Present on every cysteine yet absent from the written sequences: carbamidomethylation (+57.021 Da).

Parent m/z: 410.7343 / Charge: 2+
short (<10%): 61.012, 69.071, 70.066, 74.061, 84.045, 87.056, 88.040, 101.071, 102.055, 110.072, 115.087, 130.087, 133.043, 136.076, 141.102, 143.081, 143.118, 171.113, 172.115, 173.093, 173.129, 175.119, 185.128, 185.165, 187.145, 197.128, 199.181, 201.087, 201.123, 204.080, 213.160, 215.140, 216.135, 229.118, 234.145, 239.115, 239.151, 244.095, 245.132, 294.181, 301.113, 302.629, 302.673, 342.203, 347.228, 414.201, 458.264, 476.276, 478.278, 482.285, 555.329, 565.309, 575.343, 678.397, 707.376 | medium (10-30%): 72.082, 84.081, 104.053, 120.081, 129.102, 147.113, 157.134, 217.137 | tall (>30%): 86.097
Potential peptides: {"IGDQLFK": 0.85, "MLVELSK as its M+1 isotope": 0.05}
The fragments do not clearly separate these candidates.
Modified residues: none
Molecular formula: C38H61N9O11
Precursor mass error: +6.1 ppm
Share of listed intensity explained: 45%
Bond coverage: 5 of 6
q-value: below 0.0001
Protein: Leucine rich repeat (EmuJ_000988700, A0A068YC90)
Protein's organism: Echinococcus multilocularis
Precursor neutral mass: 819.454 Da
Fragment ions (top candidate):
  84.045 Q-NH3 immonium
  84.081 K-NH3 immonium
  86.097 L/I immonium
  88.040 D immonium
  101.071 Q immonium
  120.081 F immonium
  129.102 y1-H2O
  130.087 y1-NH3
  143.118 a2
  147.113 y1
  171.113 b2
  294.181 y2
  301.113 GDQ internal
  414.201 b4
  707.376 y6

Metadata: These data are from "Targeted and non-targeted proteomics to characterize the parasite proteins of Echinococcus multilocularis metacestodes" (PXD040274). Biological source: Echinococcus multilocularis. The sample: material: metacestode vesicle tissue; method: nanoLC C18, Q Exactive, data-dependent label-free. Protease: trypsin. Acquired with HCD fragmentation.